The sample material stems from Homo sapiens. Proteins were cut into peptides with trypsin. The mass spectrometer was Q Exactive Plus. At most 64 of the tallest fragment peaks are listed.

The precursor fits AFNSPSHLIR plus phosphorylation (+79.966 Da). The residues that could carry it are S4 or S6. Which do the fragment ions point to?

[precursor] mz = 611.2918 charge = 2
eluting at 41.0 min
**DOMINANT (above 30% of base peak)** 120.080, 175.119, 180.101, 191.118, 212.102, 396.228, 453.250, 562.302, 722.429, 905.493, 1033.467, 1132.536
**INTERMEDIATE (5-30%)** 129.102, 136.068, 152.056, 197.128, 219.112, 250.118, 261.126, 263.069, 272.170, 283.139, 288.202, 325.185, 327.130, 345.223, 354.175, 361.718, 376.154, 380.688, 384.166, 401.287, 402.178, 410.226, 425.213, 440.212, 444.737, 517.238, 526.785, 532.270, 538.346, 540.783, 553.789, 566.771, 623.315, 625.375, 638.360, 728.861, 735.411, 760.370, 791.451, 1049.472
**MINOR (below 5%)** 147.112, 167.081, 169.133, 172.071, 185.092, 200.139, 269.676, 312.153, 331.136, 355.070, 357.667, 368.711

Putting the modification on S4 matches y6++ at 361.718, y5 at 625.375 and y6 at 722.429; putting it on S6 does not. The site is S4, that is, AFNS(ph)PSHLIR.

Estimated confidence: 0.99
Fragment matches: 120.080 imm(F) | 167.081 int. PS-H2O | 175.119 y1 | 185.092 int. PS | 191.118 a2 | 219.112 b2 | 288.202 y2 | 361.718 y6++ | 396.228 y7-H3PO4++ | 401.287 y3 | 402.178 b4-H3PO4 | 453.250 y8-H3PO4++ | 526.785 y9-H3PO4++ | 538.346 y4 | 562.302 precursor-H3PO4++ | 566.771 y9-H2O++ | 625.375 y5 | 722.429 y6 | 791.451 y7-H3PO4 | 905.493 y8-H3PO4 | 1132.536 y9-H2O